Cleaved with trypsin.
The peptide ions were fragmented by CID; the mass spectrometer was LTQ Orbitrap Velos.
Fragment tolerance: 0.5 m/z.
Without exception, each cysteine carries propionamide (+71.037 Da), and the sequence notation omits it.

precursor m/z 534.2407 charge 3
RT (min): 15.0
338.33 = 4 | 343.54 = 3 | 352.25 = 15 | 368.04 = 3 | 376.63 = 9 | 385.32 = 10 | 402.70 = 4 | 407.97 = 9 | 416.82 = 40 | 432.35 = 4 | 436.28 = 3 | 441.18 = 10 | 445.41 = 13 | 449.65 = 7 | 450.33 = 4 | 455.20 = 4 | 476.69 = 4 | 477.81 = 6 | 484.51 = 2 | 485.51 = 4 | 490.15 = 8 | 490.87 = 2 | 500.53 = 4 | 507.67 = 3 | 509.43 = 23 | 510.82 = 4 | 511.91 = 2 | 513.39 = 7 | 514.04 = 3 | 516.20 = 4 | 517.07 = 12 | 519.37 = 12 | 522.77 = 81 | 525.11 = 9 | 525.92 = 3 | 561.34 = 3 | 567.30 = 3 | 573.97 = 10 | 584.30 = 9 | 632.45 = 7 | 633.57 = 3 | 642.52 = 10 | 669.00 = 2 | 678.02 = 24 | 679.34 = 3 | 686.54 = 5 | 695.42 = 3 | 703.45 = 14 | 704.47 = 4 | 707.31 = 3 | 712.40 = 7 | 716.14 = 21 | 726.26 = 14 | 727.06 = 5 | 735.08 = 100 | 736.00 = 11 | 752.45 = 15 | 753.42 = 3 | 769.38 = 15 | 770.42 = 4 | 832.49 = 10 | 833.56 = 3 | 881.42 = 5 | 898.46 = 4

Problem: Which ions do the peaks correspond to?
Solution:
* 455.20 = y(4)
* 584.30 = y(5) +E
* 712.40 = y(6) +Q
* 769.38 = y(7) +G
* 385.32 = y(7)^2+
* 898.46 = y(8) +E
* 432.35 = b(3) +QRF
* 561.34 = b(4) +E
* 632.45 = b(5) +A
* 703.45 = b(6) +A
* 352.25 = b(6)^2+
* 832.49 = b(7) +E
* 416.82 = b(7)^2+
* 445.41 = b(8)^2+ +G
* 509.43 = b(9)^2+ +Q
* 573.97 = b(10)^2+ +E
* 642.52 = b(11)^2+ +H
* 678.02 = b(12)^2+ +A
* 735.08 = b(13)^2+ +N
* 407.97 = b(7)-H2O^2+
* 633.57 = b(5) 13C
* 704.47 = b(6) 13C
* 770.42 = y(7) 13C
* 833.56 = b(7) 13C

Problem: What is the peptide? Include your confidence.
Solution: QRFEAAEGQEHANN, probability 99%

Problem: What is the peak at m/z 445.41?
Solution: The peak at m/z 445.41 is assigned to b(8)^2+, which represents the first 8 residues (QRFEAAEG), charge 2+.

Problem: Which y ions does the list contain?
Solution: y4, y5, y6, y7 and y8.

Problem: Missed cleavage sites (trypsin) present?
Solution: Missed cleavages: 1; C-terminal to R2.